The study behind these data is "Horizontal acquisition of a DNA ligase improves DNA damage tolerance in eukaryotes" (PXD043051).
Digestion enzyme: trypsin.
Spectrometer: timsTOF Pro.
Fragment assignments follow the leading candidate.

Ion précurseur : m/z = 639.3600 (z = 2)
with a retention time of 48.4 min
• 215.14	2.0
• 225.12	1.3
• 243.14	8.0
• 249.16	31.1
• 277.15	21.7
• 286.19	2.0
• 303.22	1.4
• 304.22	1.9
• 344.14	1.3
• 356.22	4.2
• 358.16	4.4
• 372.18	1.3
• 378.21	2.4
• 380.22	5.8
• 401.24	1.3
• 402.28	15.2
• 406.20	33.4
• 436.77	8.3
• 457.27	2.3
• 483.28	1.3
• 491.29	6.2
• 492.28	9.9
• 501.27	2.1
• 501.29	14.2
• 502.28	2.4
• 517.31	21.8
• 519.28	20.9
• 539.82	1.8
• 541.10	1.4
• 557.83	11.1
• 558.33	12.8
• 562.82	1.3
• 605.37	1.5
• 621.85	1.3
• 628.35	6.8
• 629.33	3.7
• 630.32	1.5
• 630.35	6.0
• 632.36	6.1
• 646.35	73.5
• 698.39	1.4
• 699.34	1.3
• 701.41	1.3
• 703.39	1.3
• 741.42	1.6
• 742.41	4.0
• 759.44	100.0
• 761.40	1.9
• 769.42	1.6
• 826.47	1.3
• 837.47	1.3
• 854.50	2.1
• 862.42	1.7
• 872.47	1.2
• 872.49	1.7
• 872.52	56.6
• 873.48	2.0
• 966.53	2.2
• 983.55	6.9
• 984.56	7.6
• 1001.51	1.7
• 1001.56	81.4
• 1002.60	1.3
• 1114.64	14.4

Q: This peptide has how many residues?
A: 10 residues long.

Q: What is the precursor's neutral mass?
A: Neutral mass: 1276.705 Da; formula: (m/z − 1.00728) × 2.

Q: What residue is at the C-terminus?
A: Arginine, R.

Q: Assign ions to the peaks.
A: 402.28 y3 +VKR, 517.31 y4 +S[+27.9949], 646.35 y5 +E, 759.44 y6 +I, 380.22 y6^2+, 872.52 y7 +L, 436.77 y7^2+, 1001.56 y8 +E, 501.29 y8^2+, 1114.64 y9 +L, 557.83 y9^2+, 277.15 b2 +YL, 406.20 b3 +E, 519.28 b4 +L, 632.36 b5 +I, 761.40 b6 +E, 286.19 y2-NH3, 628.35 y5-H2O, 629.33 y5-NH3, 741.42 y6-H2O, 742.41 y6-NH3, 854.50 y7-H2O, 983.55 y8-H2O, 492.28 y8-H2O^2+, 501.27 b4-H2O, 249.16 a2, 378.21 a3, 491.29 a4, 630.35 precursor-H2O^2+, 215.14 internal-LE-CO, 225.12 internal-LE-H2O, 243.14 internal-LE, 344.14 internal-ES[+27.9949]V, 356.22 internal-LEL, 558.33 y9^2+ isotope, 984.56 y8-H2O isotope

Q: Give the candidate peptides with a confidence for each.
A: YLELIES[+27.9949]VKR (90%)